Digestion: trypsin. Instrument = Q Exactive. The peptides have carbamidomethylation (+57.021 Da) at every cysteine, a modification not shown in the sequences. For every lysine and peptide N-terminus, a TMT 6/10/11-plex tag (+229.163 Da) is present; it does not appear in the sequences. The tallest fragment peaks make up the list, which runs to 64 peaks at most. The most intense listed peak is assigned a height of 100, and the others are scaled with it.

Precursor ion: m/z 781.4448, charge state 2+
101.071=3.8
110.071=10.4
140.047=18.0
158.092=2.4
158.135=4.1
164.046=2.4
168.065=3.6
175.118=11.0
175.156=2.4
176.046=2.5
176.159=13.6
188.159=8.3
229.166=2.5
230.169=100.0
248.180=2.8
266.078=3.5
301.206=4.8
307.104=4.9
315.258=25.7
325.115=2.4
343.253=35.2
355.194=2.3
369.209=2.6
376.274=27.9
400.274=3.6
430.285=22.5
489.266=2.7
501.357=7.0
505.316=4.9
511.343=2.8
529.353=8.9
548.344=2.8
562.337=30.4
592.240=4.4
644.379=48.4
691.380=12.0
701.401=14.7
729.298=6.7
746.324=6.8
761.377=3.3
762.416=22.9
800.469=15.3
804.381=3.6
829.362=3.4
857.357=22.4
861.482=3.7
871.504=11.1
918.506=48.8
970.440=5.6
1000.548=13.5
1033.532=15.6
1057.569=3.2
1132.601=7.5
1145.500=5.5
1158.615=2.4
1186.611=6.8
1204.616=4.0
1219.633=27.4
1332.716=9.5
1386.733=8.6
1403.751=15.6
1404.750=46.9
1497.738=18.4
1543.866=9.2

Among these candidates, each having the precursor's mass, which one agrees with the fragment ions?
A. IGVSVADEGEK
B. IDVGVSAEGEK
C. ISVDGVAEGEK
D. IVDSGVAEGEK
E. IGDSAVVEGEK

(C)

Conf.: firm
Identified fragments: 376.274 = y1+; 505.316 = y2+; 562.337 = y3+; 691.380 = y4+; 762.416 = y5+; 861.482 = y6+; 918.506 = y7+; 1033.532 = y8+; 1132.601 = y9+; 1219.633 = y10+; 343.253 = b1+; 430.285 = b2+; 529.353 = b3+; 644.379 = b4+; 701.401 = b5+; 800.469 = b6+; 871.504 = b7+; 1000.548 = b8+; 1057.569 = b9+; 1186.611 = b10+; 511.343 = b3-H2O+; 315.258 = a1+; 501.357 = a3+; 1158.615 = a10+; 230.169 = whole tag